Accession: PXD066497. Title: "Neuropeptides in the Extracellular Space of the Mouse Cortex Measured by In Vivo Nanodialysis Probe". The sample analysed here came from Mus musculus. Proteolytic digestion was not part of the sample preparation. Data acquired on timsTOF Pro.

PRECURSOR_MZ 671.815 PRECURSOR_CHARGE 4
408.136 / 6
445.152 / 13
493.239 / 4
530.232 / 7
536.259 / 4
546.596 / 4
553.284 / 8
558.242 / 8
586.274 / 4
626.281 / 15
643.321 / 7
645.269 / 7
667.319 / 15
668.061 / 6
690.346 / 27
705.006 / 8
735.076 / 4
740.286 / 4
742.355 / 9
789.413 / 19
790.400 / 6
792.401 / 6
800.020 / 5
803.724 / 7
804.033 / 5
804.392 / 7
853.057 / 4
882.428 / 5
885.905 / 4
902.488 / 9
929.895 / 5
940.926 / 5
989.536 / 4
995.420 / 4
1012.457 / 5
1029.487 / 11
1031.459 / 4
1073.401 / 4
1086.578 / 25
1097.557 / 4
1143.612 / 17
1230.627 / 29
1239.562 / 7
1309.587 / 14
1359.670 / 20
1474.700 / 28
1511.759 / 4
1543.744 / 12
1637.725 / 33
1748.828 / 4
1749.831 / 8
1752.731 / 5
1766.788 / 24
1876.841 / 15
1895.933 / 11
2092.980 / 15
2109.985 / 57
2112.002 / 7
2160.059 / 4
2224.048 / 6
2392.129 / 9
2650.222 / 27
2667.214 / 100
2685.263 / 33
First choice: QM[Oxidation]WISKQEYDESGPSIVHRKCF (90%); or QMW[Oxidation]ISKQEYDESGPSIVHRKCF (5%)
Calculated mass: 2683.2523 Da | Share of listed intensity explained: 51% | Observed mass: 2683.231 Da
Annotation under the best match:
2109.985 → y18
1230.627 → y11
1474.700 → y13
690.346 → y5
1086.578 → y9
1766.788 → y15
1359.670 → y12
789.413 → y6
1143.612 → y10
667.319 → parent-H2O++++
2092.980 → y18-NH3
1876.841 → y16-H2O
445.152 → b3-NH3
1029.487 → b8-H2O
902.488 → y7
2392.129 → y20-NH3
553.284 → y4
558.242 → b4-NH3
1749.831 → y15-H2O 13C
803.724 → y20+++
645.269 → b5-NH3
790.400 → b6
2224.048 → b19-CH4SO
408.136 → internal EYD
1748.828 → y15-H2O
989.536 → y8
546.596 → y14+++
536.259 → y4-NH3